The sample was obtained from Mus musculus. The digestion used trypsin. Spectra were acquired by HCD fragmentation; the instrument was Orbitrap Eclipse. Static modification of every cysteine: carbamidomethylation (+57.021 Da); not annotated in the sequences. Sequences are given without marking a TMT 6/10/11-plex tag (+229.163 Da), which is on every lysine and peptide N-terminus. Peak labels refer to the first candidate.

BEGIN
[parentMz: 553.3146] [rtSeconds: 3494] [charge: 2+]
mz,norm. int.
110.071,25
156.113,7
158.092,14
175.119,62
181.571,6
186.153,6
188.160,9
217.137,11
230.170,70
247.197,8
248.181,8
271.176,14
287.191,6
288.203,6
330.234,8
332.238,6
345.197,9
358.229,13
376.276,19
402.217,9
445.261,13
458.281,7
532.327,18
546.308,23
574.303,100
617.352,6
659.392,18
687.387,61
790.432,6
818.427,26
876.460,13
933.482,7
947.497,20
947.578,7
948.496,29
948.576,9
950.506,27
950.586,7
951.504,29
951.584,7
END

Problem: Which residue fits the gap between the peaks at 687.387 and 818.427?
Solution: The separation is 131.040, consistent with methionine (M) at residue mass 131.040.

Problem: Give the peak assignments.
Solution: y1-NH3 at 158.09 | y1 at 175.12 | cleaved tag at 230.17 | y2-NH3 at 271.18 | b1 at 287.19 | y2 at 288.20 | a2 at 330.23 | b2 at 358.23 | y3-NH3 at 402.22 | b3 at 445.26 | y4 at 532.33 | a4 at 546.31 | b4 at 574.30 | a5 at 659.39 | b5 at 687.39 | a6 at 790.43 | b6 at 818.43

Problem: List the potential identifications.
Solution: GASEIMLR
Confidence: very strong, 99%

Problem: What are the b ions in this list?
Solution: b1, b2, b3, b4, b5 and b6.

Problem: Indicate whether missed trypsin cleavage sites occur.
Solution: Count: 0.